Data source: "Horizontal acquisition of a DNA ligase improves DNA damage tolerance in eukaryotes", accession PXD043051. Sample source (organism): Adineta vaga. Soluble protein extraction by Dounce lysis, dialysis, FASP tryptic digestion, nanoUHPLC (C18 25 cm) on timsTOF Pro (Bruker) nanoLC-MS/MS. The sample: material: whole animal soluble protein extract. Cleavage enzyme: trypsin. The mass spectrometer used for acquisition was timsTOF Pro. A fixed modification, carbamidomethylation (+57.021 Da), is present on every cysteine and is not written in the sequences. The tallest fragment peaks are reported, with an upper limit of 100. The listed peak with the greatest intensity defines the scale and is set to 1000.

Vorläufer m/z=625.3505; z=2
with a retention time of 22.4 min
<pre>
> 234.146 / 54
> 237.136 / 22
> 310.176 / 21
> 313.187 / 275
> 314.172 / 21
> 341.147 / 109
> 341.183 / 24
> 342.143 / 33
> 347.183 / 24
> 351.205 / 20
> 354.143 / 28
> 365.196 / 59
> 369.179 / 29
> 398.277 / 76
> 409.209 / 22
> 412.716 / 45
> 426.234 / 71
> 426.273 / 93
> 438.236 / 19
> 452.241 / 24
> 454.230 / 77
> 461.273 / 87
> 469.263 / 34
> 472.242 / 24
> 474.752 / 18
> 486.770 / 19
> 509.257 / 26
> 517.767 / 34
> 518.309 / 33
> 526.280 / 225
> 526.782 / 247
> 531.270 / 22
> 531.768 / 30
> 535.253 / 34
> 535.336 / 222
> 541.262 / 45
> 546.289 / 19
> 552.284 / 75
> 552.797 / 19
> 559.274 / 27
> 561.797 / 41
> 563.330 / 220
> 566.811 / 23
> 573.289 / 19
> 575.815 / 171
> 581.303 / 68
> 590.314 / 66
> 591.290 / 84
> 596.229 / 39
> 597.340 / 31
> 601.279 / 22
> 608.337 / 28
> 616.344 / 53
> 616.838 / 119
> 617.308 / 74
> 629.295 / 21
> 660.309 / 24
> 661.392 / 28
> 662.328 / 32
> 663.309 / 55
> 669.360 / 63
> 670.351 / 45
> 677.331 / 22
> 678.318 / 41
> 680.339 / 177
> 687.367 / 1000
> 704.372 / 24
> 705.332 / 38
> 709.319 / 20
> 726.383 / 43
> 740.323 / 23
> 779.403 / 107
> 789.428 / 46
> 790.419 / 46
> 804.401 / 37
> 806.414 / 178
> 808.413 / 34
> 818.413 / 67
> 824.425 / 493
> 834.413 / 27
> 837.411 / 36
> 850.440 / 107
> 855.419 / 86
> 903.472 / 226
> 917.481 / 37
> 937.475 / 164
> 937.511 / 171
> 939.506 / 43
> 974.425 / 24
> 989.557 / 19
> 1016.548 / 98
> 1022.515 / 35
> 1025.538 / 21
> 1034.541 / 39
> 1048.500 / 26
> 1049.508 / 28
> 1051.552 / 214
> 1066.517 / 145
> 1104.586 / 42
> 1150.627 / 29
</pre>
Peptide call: VVNIHPENISK
Match confidence: confident
Elemental formula: C55H92N16O17 | Calculated mass: 1248.6826 Da | Matched intensity: 64% | Measured neutral mass: 1248.686 Da | Residues whose order the peaks leave open: S10-K11
Fragment assignments: y2 at 234.15, b3 at 313.19, internal-PEN at 341.15, internal-NIH at 365.20, a4 at 398.28, y7^2+ at 412.72, b4 at 426.27, b8^2+ at 452.24, internal-PENI at 454.23, y4 at 461.27, y8^2+ at 469.26, y9-NH3^2+ at 517.77, y9^2+ at 526.28, y9^2+ isotope at 526.78, a5 at 535.34, internal-PENIS at 541.26, b5 at 563.33, y10-H2O^2+ at 566.81, y5-NH3 at 573.29, y10^2+ at 575.82, y5 at 590.31, prec-H2O^2+ at 616.34, prec-NH3^2+ at 616.84, y6-H2O at 669.36, y6-NH3 at 670.35, y6 at 687.37, b7 at 789.43, y7-H2O at 806.41, y7 at 824.43, b8 at 903.47, y8 at 937.51, b9 at 1016.55, y9-NH3 at 1034.54, y9 at 1051.55, y10 at 1150.63